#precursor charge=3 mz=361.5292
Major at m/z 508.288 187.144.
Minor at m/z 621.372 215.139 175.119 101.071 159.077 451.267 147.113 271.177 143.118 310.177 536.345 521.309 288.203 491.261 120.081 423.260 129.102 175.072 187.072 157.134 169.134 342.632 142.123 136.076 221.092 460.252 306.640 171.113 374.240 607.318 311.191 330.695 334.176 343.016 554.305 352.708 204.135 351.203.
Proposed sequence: AIASWHEIR [0.90]
PTMs: none
Calculated monoisotopic mass: 1081.5669 Da
Precursor error: -1.0 ppm
Bond coverage: 3 of 8
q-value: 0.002
Neutral mass: 1081.566 Da
Fragment assignments:
  157.134 a2
  175.119 y1
  271.177 y2-17
  288.203 y2
  554.305 y4

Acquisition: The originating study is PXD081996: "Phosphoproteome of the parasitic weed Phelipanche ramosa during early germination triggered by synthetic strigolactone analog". The sample: organism: Phelipanche ramosa; material: seeds. Cleaved with trypsin. Fragmentation: HCD; instrument: Orbitrap Exploris 240.